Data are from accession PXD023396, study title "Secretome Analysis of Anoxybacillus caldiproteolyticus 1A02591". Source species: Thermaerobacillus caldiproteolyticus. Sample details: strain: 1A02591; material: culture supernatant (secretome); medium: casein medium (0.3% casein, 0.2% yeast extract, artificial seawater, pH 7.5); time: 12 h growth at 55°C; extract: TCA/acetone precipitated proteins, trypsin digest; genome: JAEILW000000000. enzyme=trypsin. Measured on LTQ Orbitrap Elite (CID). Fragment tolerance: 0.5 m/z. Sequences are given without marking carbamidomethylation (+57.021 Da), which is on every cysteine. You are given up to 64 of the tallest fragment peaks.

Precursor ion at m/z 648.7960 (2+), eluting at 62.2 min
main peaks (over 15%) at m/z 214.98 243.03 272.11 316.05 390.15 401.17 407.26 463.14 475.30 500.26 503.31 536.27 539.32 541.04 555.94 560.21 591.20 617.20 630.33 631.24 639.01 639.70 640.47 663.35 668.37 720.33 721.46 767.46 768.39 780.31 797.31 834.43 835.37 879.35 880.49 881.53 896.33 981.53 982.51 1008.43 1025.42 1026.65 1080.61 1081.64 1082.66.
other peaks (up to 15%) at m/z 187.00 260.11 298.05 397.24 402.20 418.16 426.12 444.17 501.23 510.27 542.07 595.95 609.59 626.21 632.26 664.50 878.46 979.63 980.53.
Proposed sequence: N[+0.9840]AEFNGYVEPR - 0.98
Mods: deamidation on N1; Molecular formula: C57H81N15O20; Calculated mass: 1295.5782 Da; Explained intensity: 50%; Cleavages seen: 9 of 10; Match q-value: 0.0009; Protein: Spore germination protein (HNR31_003768, A0A7V9ZAC4); Position in protein: 102-112; Protein's organism: Thermaerobacillus caldiproteolyticus
Fragment annotation: y7 at 834.43; parent-H2O++ at 639.70; y2 at 272.11; y3 at 401.17; y8 at 981.53; y4 at 500.26; y6 at 720.33; y10++ at 591.20; b9 at 1025.42; b8 at 896.33; b8-NH3 at 879.35; y7 iso1 at 835.37; y8 iso1 at 982.51; b4 at 463.14; b3 at 316.05; b6-NH3 at 617.20; b7-NH3 at 780.31; b9-NH3 at 1008.43; y6 iso1 at 721.46; b5-NH3 at 560.21; y5 at 663.35; b7 at 797.31; y9++ at 555.94; y4 iso1 at 501.23; y3 iso1 at 402.20; y5 iso1 at 664.50; b2 at 187.00; b3-H2O at 298.05